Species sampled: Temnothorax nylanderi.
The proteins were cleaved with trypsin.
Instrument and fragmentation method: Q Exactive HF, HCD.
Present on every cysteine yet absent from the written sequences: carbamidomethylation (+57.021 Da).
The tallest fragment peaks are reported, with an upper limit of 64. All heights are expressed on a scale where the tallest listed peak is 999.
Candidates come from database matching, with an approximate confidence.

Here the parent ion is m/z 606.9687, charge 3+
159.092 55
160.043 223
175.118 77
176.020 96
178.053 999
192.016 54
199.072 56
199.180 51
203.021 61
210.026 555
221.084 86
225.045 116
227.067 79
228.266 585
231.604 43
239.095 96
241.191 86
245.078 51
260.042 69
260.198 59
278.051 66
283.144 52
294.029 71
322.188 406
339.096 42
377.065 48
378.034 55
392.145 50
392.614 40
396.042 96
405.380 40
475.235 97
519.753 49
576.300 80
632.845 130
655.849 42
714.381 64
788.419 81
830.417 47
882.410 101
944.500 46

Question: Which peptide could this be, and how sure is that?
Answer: EDFYLLRPSNFDFR (99%)

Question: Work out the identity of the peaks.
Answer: 175.118 [y1+] | 227.067 [b2-H2O+] | 245.078 [b2+] | 322.188 [y2+] | 392.145 [b3+] | 519.753 [y8++] | 576.300 [y9++] | 632.845 [y10++] | 714.381 [y11++] | 882.410 [y7+]

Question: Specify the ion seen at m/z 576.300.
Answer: m/z 576.300 is assigned as y9++, that is, the last 9 residues (LRPSNFDFR), charge 2+.

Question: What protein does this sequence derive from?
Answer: beta-N-acetylhexosaminidase (LOC112464867, A0A6J1R4I3, Temnothorax curvispinosus), residues 48 to 61 (not unique: other genes encoding it, 1).

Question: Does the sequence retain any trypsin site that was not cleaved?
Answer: No, none.